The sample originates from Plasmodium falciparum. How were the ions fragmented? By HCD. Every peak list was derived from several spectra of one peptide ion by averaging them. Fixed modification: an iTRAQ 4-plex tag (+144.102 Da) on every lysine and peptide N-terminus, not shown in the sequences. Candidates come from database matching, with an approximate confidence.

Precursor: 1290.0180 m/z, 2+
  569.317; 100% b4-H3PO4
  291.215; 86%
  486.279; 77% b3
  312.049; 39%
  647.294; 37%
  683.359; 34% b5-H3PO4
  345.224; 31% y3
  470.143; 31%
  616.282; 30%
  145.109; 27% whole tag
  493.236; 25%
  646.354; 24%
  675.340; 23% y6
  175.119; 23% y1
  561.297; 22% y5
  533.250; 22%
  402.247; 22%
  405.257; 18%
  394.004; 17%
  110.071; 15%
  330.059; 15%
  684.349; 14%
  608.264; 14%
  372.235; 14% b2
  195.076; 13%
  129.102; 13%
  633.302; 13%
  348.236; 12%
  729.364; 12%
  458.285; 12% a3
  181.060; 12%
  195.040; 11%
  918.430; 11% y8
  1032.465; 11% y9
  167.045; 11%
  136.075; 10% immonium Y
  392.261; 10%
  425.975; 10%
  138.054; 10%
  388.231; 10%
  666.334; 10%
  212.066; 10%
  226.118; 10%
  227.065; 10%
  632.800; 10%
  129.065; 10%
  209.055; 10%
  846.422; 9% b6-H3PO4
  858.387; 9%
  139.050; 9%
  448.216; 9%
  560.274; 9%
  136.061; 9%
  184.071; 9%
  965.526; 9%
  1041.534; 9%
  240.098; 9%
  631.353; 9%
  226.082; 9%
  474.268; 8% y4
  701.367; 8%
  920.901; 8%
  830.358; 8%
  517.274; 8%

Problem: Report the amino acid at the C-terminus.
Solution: The residue is arginine (R).

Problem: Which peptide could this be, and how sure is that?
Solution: LNNT(ph)NYEDDDENNENSEGIR
Reliability: strong
Not ruled out: LNNTNY(ph)EDDDENNENSEGIR - very weak

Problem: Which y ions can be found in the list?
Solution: y1, y3, y4, y5, y6, y8 and y9.

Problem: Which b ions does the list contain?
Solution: b2 and b3.